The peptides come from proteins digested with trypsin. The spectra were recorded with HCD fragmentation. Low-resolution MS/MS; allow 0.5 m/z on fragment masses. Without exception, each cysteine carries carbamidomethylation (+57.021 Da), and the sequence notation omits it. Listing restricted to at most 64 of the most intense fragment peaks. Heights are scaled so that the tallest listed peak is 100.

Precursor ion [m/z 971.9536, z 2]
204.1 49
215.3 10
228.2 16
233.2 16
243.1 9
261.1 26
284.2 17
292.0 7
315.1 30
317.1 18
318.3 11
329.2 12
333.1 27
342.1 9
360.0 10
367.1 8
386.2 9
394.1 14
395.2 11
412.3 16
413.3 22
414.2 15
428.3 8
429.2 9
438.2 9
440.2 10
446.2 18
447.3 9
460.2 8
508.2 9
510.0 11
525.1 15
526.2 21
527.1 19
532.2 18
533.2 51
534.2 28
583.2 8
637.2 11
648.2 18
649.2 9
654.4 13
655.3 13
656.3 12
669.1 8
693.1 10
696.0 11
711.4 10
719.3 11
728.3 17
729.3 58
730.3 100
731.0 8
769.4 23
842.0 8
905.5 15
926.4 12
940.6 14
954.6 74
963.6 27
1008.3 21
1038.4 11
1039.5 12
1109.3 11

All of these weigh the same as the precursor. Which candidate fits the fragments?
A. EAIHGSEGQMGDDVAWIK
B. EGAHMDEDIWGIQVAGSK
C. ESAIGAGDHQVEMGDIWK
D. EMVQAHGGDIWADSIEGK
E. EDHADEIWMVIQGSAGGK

Option D: EMVQAHGGDIWADSIEGK.

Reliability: 99%
Peak labels: 204.1 is y2, 333.1 is y3, 446.2 is y4, 533.2 is y5, 719.3 is y7, 905.5 is y8, 728.3 is y14^2, 842.0 is y16^2, 261.1 is b2, 360.0 is b3, 1038.4 is b10, 315.1 is y3-H2O, 429.2 is y4-NH3, 243.1 is b2-H2O, 342.1 is b3-H2O, 460.2 is a4, 648.2 is y6 or b12^2